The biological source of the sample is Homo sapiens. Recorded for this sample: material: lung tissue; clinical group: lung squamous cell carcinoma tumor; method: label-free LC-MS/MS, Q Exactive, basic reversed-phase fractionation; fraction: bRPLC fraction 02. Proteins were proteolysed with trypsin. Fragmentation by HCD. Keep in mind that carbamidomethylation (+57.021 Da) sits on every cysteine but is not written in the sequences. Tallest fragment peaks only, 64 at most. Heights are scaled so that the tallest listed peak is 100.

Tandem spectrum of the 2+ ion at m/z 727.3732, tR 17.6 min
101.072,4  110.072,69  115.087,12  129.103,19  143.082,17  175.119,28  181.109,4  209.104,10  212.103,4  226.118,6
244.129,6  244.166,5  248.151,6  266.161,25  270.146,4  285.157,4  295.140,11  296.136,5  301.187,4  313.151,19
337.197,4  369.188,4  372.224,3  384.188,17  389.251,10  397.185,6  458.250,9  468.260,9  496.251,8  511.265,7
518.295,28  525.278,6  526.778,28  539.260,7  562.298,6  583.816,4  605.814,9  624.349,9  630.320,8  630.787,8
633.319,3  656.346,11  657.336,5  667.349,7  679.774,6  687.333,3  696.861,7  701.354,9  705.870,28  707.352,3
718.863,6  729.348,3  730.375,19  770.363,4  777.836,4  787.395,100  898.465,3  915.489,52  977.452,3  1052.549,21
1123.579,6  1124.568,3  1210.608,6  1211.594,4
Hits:
* (carb)-VTSAHKGPDETLR | very high
PTMs: carbamylation on the N-terminus
Molecular formula: C60H100N20O22
Theoretical neutral mass: 1452.7321 Da
Error: -0.2 ppm
Species: Homo sapiens
Order taken from the database: T11-L12
Assigned peaks:
y7 787.395
Imm-H 110.072
y8 915.489
y9++ 526.778
y4 518.295
y1 175.119
internal HK 266.161
y9 1052.549
b3-H2O 313.151
y6 730.375
b4-H2O 384.188
b1 143.082
a1 115.087
y3 389.251
internal AH 209.104
y11++ 605.814
y8++ 458.250
b5 539.260
a5 511.265
b6 667.349
b2 244.129
y11 1210.608
internal TSAH 397.185
precursor-NH3++ 718.863
y10++ 562.298
b2-H2O 226.118
y10 1123.579
internal SAH 296.136
internal AHK 337.197
y7-NH3 770.363
internal AH-CO 181.109
b7-NH3 707.352
y5 633.319
y3-NH3 372.224
y8-NH3 898.465